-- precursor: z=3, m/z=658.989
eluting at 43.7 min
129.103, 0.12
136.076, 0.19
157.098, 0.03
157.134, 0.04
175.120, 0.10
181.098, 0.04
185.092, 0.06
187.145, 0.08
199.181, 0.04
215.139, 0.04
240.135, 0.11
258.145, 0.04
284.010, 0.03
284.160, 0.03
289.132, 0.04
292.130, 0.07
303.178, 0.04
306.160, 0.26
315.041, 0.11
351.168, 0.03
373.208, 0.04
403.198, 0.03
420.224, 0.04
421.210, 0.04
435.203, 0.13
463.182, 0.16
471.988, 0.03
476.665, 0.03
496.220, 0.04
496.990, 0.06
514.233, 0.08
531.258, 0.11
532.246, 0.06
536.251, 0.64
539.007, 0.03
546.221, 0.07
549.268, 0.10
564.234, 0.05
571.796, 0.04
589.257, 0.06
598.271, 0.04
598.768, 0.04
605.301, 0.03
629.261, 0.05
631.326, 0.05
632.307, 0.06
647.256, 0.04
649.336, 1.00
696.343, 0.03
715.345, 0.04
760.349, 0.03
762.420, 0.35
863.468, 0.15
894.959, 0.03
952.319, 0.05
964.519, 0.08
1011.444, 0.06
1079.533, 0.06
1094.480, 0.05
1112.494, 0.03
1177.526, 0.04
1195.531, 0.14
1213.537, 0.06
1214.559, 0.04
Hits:
  EKYQPSYDTTILTEMR, 0.99
Molecular formula: C86H135N21O30S; Monoisotopic mass: 1973.9404 Da; Matched intensity: 77%; Backbone bonds with an ion: 11 of 15; Protein's organism: Homo sapiens
Fragment assignments: 649.336: y_5 | 536.251: y_4 | 762.420: y_6 | 306.160: y_2 | 136.076: immonium Y | 463.182: internal PSYD | 863.468: y_7 | 1195.531: b_10-18 | 435.203: y_3 | 531.258: b_4-18 | 240.135: b_2-18 | 549.268: b_4 | 175.120: y_1 | 187.145: internal TI-28 | 964.519: y_8 | 292.130: internal YQ | 1213.537: b_10 | 1011.444: b_8 | 532.246: b_4-17 | 185.092: internal PS | 632.307: y_5-17 | 1094.480: b_9-18 | 564.234: internal PSYDT | 631.326: y_5-18 | 715.345: b_6-18 | 598.768: b_10-18(2+) 13C | 215.139: internal TI | 289.132: y_2-17 | 258.145: b_2 | 420.224: internal KYQ | 421.210: b_3 | 598.271: b_10-18(2+) | 403.198: b_3-18 | 1112.494: b_9 | 157.098: internal PS-28

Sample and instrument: The origin of the sample is Homo sapiens. Protease for the digest: trypsin. Fragmentation type: HCD.